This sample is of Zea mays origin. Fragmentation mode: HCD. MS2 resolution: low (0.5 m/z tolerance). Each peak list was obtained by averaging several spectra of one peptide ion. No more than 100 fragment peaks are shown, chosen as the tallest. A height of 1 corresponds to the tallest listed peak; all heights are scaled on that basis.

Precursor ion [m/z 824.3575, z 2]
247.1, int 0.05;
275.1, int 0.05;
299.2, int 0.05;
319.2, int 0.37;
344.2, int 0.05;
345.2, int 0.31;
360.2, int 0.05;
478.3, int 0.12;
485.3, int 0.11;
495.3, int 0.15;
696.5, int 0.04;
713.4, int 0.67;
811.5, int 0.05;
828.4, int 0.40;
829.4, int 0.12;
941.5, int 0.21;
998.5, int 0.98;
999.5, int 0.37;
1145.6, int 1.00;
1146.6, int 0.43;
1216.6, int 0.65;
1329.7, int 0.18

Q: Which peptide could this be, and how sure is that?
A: SAC[Carbamidomethyl]LAFGLDAFC[Carbamidomethyl]C[Carbamidomethyl]R 0.99

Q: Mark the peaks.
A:
mz,ion
319.2,b3
478.3,y3-NH3
485.3,b5-H2O
495.3,y3
696.5,y5-NH3
713.4,y5
811.5,y6-NH3
828.4,y6
829.4,y6+i
941.5,y7
998.5,y8
999.5,y8+i
1145.6,y9
1146.6,y9+i
1216.6,y10
1329.7,y11

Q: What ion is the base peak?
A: You are looking at y9 at m/z 1145.6, which corresponds to the last 9 residues (FGLDAFCCR), charge 1+.